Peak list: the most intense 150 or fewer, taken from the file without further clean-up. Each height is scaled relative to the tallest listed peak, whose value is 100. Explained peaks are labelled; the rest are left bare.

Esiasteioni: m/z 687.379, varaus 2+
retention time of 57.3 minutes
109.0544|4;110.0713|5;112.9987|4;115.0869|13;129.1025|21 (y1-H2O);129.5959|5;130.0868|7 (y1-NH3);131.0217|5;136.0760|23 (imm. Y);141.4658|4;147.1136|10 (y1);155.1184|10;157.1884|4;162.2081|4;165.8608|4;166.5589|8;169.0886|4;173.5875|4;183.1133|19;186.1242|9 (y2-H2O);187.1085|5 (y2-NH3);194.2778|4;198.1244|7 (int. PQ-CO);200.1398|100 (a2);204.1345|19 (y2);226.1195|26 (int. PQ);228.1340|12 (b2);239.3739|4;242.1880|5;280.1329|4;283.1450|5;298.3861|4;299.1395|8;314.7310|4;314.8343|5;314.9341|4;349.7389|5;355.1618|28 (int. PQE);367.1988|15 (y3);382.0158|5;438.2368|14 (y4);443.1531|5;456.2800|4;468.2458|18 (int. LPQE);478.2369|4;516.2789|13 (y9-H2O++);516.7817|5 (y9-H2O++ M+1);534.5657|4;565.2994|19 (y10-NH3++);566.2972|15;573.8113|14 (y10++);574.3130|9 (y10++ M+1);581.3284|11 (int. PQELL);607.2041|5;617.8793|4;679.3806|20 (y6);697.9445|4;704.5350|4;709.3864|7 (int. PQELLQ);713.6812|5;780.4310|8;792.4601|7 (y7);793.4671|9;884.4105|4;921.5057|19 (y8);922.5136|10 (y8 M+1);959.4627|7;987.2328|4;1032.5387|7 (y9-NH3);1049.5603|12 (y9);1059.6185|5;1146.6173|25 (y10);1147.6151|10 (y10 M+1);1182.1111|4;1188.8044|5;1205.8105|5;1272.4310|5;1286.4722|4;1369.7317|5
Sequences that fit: {"NLPQELLQAYGK": "confident, 99%"}
Chemical formula: C62H100N16O19
Monoisotopic mass: 1372.7351 Da
Precursor neutral mass: 1372.743 Da
Stretches of unproven order: N1-L2, L7-Q8

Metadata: Sample organism: Homo sapiens. Tandem mass spectra were obtained by HCD.